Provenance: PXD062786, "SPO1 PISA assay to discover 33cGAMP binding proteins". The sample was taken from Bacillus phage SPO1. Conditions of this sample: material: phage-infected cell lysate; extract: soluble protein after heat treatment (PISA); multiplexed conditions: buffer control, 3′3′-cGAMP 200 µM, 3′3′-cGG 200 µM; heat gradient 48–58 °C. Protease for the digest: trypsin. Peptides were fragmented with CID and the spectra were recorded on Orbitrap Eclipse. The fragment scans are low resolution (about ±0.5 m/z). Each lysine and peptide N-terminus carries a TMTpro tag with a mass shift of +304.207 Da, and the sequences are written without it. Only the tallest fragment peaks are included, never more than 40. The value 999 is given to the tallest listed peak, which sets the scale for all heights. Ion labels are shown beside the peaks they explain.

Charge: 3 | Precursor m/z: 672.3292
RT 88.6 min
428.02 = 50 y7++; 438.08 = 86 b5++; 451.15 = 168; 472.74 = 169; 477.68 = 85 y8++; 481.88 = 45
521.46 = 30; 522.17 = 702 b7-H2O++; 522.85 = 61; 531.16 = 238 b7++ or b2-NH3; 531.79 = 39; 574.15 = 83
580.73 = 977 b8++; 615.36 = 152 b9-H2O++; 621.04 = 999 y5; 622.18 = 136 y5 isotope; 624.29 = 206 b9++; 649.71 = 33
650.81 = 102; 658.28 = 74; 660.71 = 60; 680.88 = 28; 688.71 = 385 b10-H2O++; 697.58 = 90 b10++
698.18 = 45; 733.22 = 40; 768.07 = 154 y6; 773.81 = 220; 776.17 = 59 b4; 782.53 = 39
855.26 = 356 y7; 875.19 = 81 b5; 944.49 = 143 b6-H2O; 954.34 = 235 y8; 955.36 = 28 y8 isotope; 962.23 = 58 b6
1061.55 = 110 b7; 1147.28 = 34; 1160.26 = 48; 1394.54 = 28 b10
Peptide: ENIDVSVVSM(ox)PSM(ox)DR
Certainty: 99%
Also possible: none close
Modified residues: oxidation on M10 and oxidation on M13; Formula: C76[13C]7H140N20[15N]2O31S2; Mass error: -0.7 ppm; Explained intensity: 80%; Neutral mass: 2013.966 Da